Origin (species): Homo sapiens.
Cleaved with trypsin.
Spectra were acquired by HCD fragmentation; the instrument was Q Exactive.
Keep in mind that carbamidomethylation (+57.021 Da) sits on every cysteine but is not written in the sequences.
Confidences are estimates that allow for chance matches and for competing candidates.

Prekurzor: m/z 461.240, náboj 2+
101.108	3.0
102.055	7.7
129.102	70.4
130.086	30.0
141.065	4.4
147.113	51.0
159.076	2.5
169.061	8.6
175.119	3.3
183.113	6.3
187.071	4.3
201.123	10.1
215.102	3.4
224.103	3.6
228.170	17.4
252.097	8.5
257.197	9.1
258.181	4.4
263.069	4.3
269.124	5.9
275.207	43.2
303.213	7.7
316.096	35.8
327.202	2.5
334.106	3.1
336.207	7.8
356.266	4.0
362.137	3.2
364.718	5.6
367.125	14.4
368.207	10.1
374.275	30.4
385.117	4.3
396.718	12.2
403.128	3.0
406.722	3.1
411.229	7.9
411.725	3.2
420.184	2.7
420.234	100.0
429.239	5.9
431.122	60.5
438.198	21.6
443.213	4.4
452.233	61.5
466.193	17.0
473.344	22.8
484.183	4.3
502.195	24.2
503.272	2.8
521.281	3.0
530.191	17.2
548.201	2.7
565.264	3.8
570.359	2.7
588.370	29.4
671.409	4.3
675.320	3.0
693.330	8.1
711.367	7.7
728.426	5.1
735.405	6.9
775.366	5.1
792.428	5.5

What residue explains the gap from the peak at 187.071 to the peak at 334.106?
Subtraction gives 147.035, which matches the residue mass of methionine (M) with oxidation (147.035).

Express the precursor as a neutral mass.
Neutral mass = 2 × (m/z − 1.00728) = 920.465 Da.

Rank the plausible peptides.
EGM[+15.9949]DVVKK - 99%

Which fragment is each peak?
{"y1": 147.113, "y2": 275.207, "y3": 374.275, "y4": 473.344, "y5": 588.370, "y6": 735.405, "y6++": 368.207, "y7": 792.428, "y7++": 396.718, "b2": 187.071, "b3": 334.106, "b5": 548.201, "b7": 775.366, "y1-H2O": 129.102, "y1-NH3": 130.086, "y2-H2O": 257.197, "y2-NH3": 258.181, "y3-H2O": 356.266, "y5-H2O": 570.359, "y6-CH4SO": 671.409, "y6-CH4SO++": 336.207, "y7-CH4SO": 728.426, "y7-CH4SO++": 364.718, "b2-H2O": 169.061, "b3-H2O": 316.096, "b4-H2O": 431.122, "b5-H2O": 530.191, "b7-CH4SO": 711.367, "a1": 102.055, "a2": 159.076, "precursor-CH4SO++": 429.239, "precursor-H2O++": 452.233, "internal DV": 215.102, "internal VK": 228.170, "internal M[+15.9949]D": 263.069, "internal M[+15.9949]DV": 362.137, "imm K": 101.108}

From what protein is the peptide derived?
Peptidyl-prolyl cis-trans isomerase F, mitochondrial (PPIF, P30405), residues 176 to 183.

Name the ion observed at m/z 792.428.
The identity of the m/z 792.428 peak is y7: the last 7 residues (GMDVVKK), charge 1+.

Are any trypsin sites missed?
Missed cleavage count: 1; located after K7.

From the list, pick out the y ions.
y1, y2, y3, y4, y5, y6 and y7.